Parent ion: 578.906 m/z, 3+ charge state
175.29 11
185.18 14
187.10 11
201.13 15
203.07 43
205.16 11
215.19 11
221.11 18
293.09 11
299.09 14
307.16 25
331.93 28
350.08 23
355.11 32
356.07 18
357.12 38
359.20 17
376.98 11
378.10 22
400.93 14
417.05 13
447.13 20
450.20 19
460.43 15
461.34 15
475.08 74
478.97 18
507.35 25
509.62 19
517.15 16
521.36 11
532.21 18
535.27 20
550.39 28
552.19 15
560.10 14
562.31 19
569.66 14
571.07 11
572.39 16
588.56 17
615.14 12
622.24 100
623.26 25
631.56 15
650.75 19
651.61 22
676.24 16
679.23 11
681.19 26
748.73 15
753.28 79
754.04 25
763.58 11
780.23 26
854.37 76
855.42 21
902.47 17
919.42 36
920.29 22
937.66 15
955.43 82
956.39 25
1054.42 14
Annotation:
ion	m/z
b(2)	203.07
y(2)	307.16
y(3)	378.10
y(4)	507.35
b(5)	552.19
y(5)	622.24
y(5) isotope	623.26
b(12)++	679.23
b(6)	681.19
y(6)	753.28
b(7)	780.23
y(7)	854.37
y(7) isotope	855.42
y(8)	955.43
y(8) isotope	956.39
y(9)	1054.42
Top candidate: AMEGYEVTTMDEAC(+57.02)K, probability 99%
Monoisotopic mass: 1733.6947 Da; Matched intensity: 41%; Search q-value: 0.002; Neutral mass: 1733.696 Da; Residues whose order the peaks leave open: A1-M2, E3-Y5, C14-K15

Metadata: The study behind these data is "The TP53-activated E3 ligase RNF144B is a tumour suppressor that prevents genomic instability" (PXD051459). The origin of the sample is Mus musculus. Sample conditions: material: oncogene-expressing (E1A, HRas G12V) mouse embryonic fibroblasts; genotype: control shRNA (Renilla); medium: DMEM with 10% FBS. Protein digestion was performed with trypsin. Fragmentation by HCD; spectra measured on Orbitrap Eclipse. Fragment m/z values are accurate only to about 0.5.